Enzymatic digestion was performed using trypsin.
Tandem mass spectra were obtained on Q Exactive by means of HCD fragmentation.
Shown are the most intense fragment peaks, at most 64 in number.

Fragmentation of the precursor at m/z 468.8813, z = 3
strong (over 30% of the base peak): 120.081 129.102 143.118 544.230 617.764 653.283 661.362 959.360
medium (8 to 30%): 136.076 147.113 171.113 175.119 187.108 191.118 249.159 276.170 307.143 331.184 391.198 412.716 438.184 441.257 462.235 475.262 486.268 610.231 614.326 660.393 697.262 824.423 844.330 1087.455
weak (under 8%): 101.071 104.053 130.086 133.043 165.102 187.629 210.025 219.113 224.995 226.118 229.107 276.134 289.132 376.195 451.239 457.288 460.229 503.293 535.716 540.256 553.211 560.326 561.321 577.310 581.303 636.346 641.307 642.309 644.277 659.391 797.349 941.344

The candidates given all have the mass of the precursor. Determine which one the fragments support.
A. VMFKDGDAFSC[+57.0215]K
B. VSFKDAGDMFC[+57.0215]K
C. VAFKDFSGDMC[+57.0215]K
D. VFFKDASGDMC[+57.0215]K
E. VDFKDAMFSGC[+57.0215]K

C, which is VAFKDFSGDMC[+57.0215]K.

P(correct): 99%
Assigned peaks: {"Imm-M": 104.053, "Imm-F": 120.081, "y1-H2O": 129.102, "y1-NH3": 130.086, "Imm-C(cam)": 133.043, "a2": 143.118, "y1": 147.113, "b2": 171.113, "int. AF-CO": 191.118, "int. AF": 219.113, "int. FK": 276.170, "y2-H2O": 289.132, "y2": 307.143, "int. FKD": 391.198, "y3": 438.184, "int. AFKD": 462.235, "y9-NH3(2+)": 535.716, "y9(2+)": 544.230, "y4": 553.211, "y5": 610.231, "y10(2+)": 617.764, "y11-H2O(2+)": 644.277, "y11(2+)": 653.283, "y6": 697.262, "y7": 844.330, "y8-H2O": 941.344, "y8": 959.360, "y9": 1087.455}